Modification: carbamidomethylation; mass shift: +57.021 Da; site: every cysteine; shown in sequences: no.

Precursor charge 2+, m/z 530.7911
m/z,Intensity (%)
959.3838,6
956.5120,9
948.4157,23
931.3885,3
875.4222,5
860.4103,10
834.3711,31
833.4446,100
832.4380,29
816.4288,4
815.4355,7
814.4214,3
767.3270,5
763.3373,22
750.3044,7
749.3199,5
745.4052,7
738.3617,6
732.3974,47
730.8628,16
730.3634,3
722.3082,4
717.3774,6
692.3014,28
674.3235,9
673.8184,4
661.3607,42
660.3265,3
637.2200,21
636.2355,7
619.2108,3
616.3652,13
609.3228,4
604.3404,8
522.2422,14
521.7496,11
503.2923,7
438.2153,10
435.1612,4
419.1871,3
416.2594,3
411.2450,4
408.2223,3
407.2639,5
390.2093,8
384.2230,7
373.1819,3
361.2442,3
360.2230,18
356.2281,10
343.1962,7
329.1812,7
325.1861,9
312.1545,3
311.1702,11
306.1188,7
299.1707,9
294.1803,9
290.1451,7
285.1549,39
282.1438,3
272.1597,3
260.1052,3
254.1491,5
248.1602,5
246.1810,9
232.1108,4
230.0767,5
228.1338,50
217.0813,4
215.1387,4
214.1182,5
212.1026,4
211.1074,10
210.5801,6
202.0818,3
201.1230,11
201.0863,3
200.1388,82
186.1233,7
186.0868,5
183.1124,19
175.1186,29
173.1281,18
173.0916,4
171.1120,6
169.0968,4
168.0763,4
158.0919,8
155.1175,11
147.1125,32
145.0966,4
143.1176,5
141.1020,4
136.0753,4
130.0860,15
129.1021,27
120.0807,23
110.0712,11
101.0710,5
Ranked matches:
  NLTAGTLSQR 99%
Mods: none | Explained intensity: 37% | From protein: 26S proteasome non-ATPase regulatory subunit 7 (LOC116298975, A0A6P8I663) | Residues: 183-192 | Precursor neutral mass: 1059.568 Da | Residues whose order the peaks leave open: N1-L2, S8-Q9
Peak assignments: 101.0710: imm(Q); 158.0919: y_1-17; 175.1186: y_1; 200.1388: a_2; 211.1074: b_2-17; 228.1338: b_2; 254.1491: internal GTL-18; 272.1597: internal GTL; 311.1702: b_3-18; 312.1545: b_3-17; 329.1812: b_3; 343.1962: internal LTAG; 373.1819: y_3-17; 390.2093: y_3; 408.2223: y_8-18^2+; 503.2923: y_4; 604.3404: y_5; 661.3607: y_6; 732.3974: y_7; 815.4355: y_8-18; 833.4446: y_8

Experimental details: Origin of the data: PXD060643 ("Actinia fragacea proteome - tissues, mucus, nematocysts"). The biological source of the sample is Actinia fragacea. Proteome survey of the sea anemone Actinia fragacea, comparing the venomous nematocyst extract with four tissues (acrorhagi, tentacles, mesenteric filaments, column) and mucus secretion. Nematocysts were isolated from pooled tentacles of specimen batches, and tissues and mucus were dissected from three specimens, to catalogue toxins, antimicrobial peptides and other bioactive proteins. Experimental condition: material: nematocysts; extract: SDT buffer protein extract, trypsin digest. Protease for the digest: trypsin. The instrument used was Q Exactive HF.